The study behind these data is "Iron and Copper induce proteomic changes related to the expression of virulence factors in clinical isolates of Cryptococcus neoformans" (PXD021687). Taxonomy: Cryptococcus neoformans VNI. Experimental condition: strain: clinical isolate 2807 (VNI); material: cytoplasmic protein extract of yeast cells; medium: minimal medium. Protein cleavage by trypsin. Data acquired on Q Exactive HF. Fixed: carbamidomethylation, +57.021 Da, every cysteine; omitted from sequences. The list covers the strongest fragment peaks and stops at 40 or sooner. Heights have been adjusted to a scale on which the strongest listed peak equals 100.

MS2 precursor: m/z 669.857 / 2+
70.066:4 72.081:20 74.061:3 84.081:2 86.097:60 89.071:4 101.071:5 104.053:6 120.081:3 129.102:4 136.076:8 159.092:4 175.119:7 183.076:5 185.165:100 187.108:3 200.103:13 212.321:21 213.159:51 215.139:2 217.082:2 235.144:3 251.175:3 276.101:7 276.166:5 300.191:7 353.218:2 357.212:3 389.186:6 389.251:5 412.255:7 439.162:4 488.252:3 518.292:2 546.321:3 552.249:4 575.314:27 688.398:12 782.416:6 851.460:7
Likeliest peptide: LVSGMYLGEITR
Estimated probability: 99%
Chemical formula: C59H99N15O18S
Intensity explained: 77%
Bond coverage: 10 of 11
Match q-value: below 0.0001
From protein: Phosphotransferase (CNAG_03769, J9VNK3)
Position in protein: 294-305
Species: Cryptococcus neoformans
Precursor neutral mass: 1337.699 Da
Order taken from the database: L1-V2
Marked peaks: 72.081 [Imm-V], 74.061 [Imm-T], 86.097 [Imm-L/I], 104.053 [Imm-M], 136.076 [Imm-Y], 175.119 [y_1], 185.165 [a_2], 187.108 [internal-VS], 213.159 [b_2], 215.139 [internal-IT], 276.101 [internal-SGM], 276.166 [y_2], 300.191 [b_3], 357.212 [b_4], 389.251 [y_3], 439.162 [internal-SGMY], 488.252 [b_5], 518.292 [y_4], 575.314 [y_5], 688.398 [y_6], 851.460 [y_7]